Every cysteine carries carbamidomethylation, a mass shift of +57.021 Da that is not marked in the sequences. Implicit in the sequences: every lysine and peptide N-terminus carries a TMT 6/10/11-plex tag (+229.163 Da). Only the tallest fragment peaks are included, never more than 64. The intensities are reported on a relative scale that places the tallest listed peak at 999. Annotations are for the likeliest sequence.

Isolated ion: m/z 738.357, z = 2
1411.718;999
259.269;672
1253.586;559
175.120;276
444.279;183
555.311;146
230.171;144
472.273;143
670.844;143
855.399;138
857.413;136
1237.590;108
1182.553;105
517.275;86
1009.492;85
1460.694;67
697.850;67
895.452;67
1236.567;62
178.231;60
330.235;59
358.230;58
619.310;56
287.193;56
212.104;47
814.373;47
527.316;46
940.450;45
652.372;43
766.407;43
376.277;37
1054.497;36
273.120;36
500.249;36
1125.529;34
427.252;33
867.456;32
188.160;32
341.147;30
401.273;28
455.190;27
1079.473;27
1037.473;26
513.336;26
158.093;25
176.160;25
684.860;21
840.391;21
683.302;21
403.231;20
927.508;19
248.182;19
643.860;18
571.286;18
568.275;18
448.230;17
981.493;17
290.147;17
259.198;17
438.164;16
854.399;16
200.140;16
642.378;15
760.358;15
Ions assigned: 175.120 y1 +R | 290.147 y2 +D | 403.231 y3 +I | 517.275 y4 +N | 760.358 y6 +NE | 857.413 y7 +P | 287.193 b1 +G | 358.230 b2 +A | 472.273 b3 +N | 619.310 b4 +M(+15.99) | 158.093 y1-NH3 | 273.120 y2-NH3 | 500.249 y4-NH3 | 840.391 y7-NH3 | 940.450 y8-CH4SO | 1054.497 y9-CH4SO | 1125.529 y10-CH4SO | 555.311 b4-CH4SO | 766.407 b6-CH4SO | 895.452 b7-CH4SO | 1009.492 b8-CH4SO | 259.198 a1 | 330.235 a2 | 444.279 a3 | 341.147 internal PNE | 455.190 internal PNEN | 568.275 internal PNENI | 683.302 internal PNENID | 230.171 cleaved tag
What it could be: {"GANM(+15.99)PNENIDR": 0.99}
PTMs: oxidation on M4
Calculated mass: 1474.7037 Da
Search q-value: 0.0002
Protein: Probable transcriptional regulatory protein YrbC (yrbC, P94447)
Observed mass: 1474.699 Da

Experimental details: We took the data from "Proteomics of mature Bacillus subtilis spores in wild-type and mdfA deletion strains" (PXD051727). Sample organism: Bacillus subtilis PY79. Recorded for this sample: strain: PY79; material: mature spores; extract: high pH reversed-phase peptide fraction; fraction: 1. The proteins had been digested by trypsin. Instrument for these spectra: Orbitrap Fusion.